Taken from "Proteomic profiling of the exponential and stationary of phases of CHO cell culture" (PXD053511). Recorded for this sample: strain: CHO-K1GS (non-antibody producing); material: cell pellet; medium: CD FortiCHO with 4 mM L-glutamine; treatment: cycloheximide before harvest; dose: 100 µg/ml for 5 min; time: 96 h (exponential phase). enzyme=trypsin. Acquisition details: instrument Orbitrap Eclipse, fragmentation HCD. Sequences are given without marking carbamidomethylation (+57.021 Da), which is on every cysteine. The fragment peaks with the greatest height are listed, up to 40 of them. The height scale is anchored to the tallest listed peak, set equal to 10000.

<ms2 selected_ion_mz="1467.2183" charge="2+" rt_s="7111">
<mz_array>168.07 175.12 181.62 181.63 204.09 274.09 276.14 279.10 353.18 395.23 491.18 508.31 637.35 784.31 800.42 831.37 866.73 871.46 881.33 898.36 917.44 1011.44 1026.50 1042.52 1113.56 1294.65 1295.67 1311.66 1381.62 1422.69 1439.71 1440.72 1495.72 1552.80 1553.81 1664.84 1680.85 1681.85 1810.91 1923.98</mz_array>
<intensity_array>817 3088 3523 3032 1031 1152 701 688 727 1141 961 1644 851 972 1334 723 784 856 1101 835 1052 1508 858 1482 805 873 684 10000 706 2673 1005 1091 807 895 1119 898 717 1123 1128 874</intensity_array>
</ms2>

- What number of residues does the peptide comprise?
  Residues: 25.

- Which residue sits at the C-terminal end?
  The residue is lysine (K).

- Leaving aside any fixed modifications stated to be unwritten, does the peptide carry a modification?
  No.

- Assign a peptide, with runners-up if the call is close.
  YDTEFQNLLEQLQPTAGNAYELFTK, 99%

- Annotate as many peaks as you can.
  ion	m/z
int. FQ	276.14
b2	279.10
y3	395.23
b4-H2O	491.18
y4	508.31
y5	637.35
b6	784.31
y6	800.42
y7	871.46
b7-NH3	881.33
b7	898.36
b8	1011.44
y9	1042.52
y10	1113.56
y12-NH3	1294.65
y12	1311.66
b11	1381.62
y13-NH3	1422.69
y13	1439.71
y13 iso1	1440.72
y14	1552.80
y14 iso1	1553.81
y15	1680.85
y15 iso1	1681.85